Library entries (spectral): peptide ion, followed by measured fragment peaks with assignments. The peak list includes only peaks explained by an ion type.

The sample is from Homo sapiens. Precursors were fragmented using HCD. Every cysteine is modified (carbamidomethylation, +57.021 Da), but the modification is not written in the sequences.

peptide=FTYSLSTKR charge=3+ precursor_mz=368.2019
moz = 120.081, abundance = 10000, ion = Imm-F
moz = 136.076, abundance = 3916, ion = Imm-Y
moz = 173.129, abundance = 1180, ion = int(SL-28)
moz = 175.119, abundance = 2382, ion = y1
moz = 201.123, abundance = 432, ion = int(SL)
moz = 221.129, abundance = 1943, ion = a2
moz = 223.108, abundance = 1147, ion = int(YS-28)
moz = 230.151, abundance = 199, ion = int(TK)
moz = 233.092, abundance = 322, ion = int(YS-18)
moz = 237.124, abundance = 4788, ion = int(TY-28)
moz = 246.150, abundance = 415, ion = y4^2+
moz = 247.108, abundance = 630, ion = int(TY-18)
moz = 249.124, abundance = 421, ion = b2
moz = 251.104, abundance = 647, ion = int(YS)
moz = 265.119, abundance = 604, ion = int(TY)
moz = 286.189, abundance = 188, ion = y2-17
moz = 302.693, abundance = 451, ion = y5^2+
moz = 303.218, abundance = 355, ion = y2
moz = 334.140, abundance = 545, ion = int(TYS-18)
moz = 337.204, abundance = 378, ion = y6-18^2+
moz = 346.211, abundance = 1054, ion = y6^2+
moz = 352.154, abundance = 196, ion = int(TYS)
moz = 387.237, abundance = 191, ion = y3-17
moz = 404.263, abundance = 1017, ion = y3
moz = 418.738, abundance = 200, ion = y7-18^2+
moz = 427.742, abundance = 794, ion = y7^2+
moz = 473.284, abundance = 342, ion = y4-18
moz = 474.266, abundance = 301, ion = y4-17
moz = 491.294, abundance = 4600, ion = y4
moz = 586.370, abundance = 225, ion = y5-18
moz = 604.379, abundance = 2915, ion = y5
moz = 673.398, abundance = 550, ion = y6-18
moz = 674.389, abundance = 536, ion = y6-17
moz = 691.410, abundance = 6929, ion = y6
Confidence in the match: near certain, 99%

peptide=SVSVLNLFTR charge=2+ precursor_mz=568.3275
moz = 120.081, abundance = 248, ion = Imm-F
moz = 159.113, abundance = 10000, ion = a2
moz = 175.119, abundance = 613, ion = y1
moz = 187.108, abundance = 3347, ion = b2
moz = 256.129, abundance = 2135, ion = b3-18
moz = 274.140, abundance = 743, ion = b3
moz = 276.170, abundance = 371, ion = y2
moz = 327.201, abundance = 442, ion = int(VLN)
moz = 423.236, abundance = 663, ion = y3
moz = 536.320, abundance = 477, ion = y4
moz = 650.363, abundance = 2281, ion = y5
moz = 763.450, abundance = 5688, ion = y6
moz = 862.515, abundance = 1373, ion = y7
moz = 949.551, abundance = 5439, ion = y8
Confidence in the match: near certain, 99%

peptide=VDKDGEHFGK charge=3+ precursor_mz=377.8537
moz = 110.072, abundance = 2174, ion = Imm-H
moz = 120.082, abundance = 1976, ion = Imm-F
moz = 129.103, abundance = 10000, ion = y1-18
moz = 130.087, abundance = 1477, ion = y1-17
moz = 147.113, abundance = 1854, ion = y1
moz = 186.125, abundance = 775, ion = y2-18
moz = 187.108, abundance = 2534, ion = a2
moz = 204.135, abundance = 3533, ion = y2
moz = 215.104, abundance = 1455, ion = b2
moz = 244.130, abundance = 1675, ion = int(DK)
moz = 244.635, abundance = 1023, ion = y4^2+
moz = 285.136, abundance = 1154, ion = int(HF)
moz = 306.488, abundance = 654, ion = y8^3+
moz = 324.132, abundance = 947, ion = int(GEH)
moz = 337.667, abundance = 1466, ion = y6^2+
moz = 344.830, abundance = 1348, ion = y9^3+
moz = 351.204, abundance = 4622, ion = y3
moz = 359.157, abundance = 1257, ion = int(DKD)
moz = 391.177, abundance = 330, ion = b7^2+
moz = 395.182, abundance = 1871, ion = y7^2+
moz = 439.159, abundance = 1644, ion = int(DGEH)
moz = 450.224, abundance = 1064, ion = y8-18^2+
moz = 450.718, abundance = 1903, ion = y8-17^2+
moz = 459.228, abundance = 4216, ion = y8^2+
moz = 470.255, abundance = 387, ion = y4-18
moz = 471.199, abundance = 285, ion = int(GEHF)
moz = 488.263, abundance = 1973, ion = y4
moz = 507.739, abundance = 1951, ion = y9-18^2+
moz = 508.234, abundance = 2338, ion = y9-17^2+
moz = 516.744, abundance = 7124, ion = y9^2+
moz = 617.311, abundance = 273, ion = y5
moz = 674.328, abundance = 3806, ion = y6
moz = 771.343, abundance = 1018, ion = y7-18
moz = 789.354, abundance = 7954, ion = y7
Confidence in the match: near certain, 99%

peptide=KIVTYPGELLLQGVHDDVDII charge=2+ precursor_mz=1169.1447
moz = 136.076, abundance = 2188, ion = Imm-Y
moz = 201.124, abundance = 1166, ion = int(VT)
moz = 214.192, abundance = 2273, ion = a2
moz = 224.176, abundance = 1342, ion = b2-18
moz = 242.187, abundance = 1722, ion = b2
moz = 284.124, abundance = 2079, ion = int(PGE)
moz = 313.260, abundance = 2167, ion = a3
moz = 314.208, abundance = 1024, ion = int(IVT)
moz = 323.244, abundance = 2896, ion = b3-18
moz = 341.255, abundance = 4683, ion = b3
moz = 346.176, abundance = 2242, ion = int(VTY-18)
moz = 364.187, abundance = 1310, ion = int(VTY)
moz = 368.120, abundance = 1332, ion = int(HDD)
moz = 397.208, abundance = 2413, ion = int(PGEL)
moz = 414.308, abundance = 1118, ion = a4
moz = 424.292, abundance = 1995, ion = b4-18
moz = 442.303, abundance = 2383, ion = b4
moz = 467.189, abundance = 1103, ion = int(VHDD)
moz = 510.292, abundance = 2369, ion = int(PGELL)
moz = 577.371, abundance = 6655, ion = a5
moz = 587.355, abundance = 3984, ion = b5-18
moz = 605.366, abundance = 8140, ion = b5
moz = 623.377, abundance = 1698, ion = int(PGELLL)
moz = 826.395, abundance = 5293, ion = y7
moz = 982.484, abundance = 3176, ion = y9
moz = 1047.049, abundance = 1345, ion = b19^2+
moz = 1047.550, abundance = 2062, ion = b19^2+ 13C
moz = 1092.532, abundance = 2162, ion = y10-18
moz = 1093.524, abundance = 2383, ion = y10-17
moz = 1110.545, abundance = 1165, ion = y10
moz = 1205.616, abundance = 1333, ion = y11-18
moz = 1223.629, abundance = 1942, ion = y11
moz = 1635.861, abundance = 1083, ion = y15
moz = 1714.899, abundance = 1244, ion = y16-18
moz = 1715.901, abundance = 1636, ion = y16-18 13C
moz = 1732.912, abundance = 10000, ion = y16
moz = 1895.976, abundance = 1295, ion = y17
moz = 1997.024, abundance = 1324, ion = y18
Confidence in the match: near certain, 99%